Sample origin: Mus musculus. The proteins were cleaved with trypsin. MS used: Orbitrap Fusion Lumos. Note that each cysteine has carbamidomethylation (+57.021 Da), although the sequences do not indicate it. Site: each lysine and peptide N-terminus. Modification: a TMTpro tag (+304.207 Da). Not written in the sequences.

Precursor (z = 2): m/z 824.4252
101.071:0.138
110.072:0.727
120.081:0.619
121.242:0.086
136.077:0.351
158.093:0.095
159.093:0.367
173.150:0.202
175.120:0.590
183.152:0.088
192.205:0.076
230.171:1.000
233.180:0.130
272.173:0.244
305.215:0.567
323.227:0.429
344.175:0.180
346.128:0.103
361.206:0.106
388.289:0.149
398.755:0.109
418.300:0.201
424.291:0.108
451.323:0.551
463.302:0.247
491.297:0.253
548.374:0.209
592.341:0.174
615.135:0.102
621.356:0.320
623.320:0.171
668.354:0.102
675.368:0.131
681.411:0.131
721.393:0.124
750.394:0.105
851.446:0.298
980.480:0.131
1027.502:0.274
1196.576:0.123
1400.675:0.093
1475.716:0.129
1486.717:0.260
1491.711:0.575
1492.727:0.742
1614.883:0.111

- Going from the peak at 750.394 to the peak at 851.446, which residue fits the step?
  The spacing of 101.052 matches threonine (T), whose residue mass is 101.048.

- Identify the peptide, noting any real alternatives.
  FSEETEFLWR 99%

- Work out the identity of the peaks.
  {"175.120": "y1", "361.206": "y2", "621.356": "y4", "750.394": "y5", "851.446": "y6", "980.480": "y7", "1196.576": "y9", "668.354": "b3", "1027.502": "b6", "158.093": "y1-NH3", "344.175": "y2-NH3", "424.291": "a1", "346.128": "internal SEE", "120.081": "imm F", "159.093": "imm W", "305.215": "intact tag"}

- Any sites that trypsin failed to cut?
  No.

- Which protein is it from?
  Regulator of microtubule dynamics protein 2 (Rmdn2, Q8BSE0), residues 210 to 219.

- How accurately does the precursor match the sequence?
  Compared with the calculated m/z (824.4205), the error amounts to +5.7 ppm.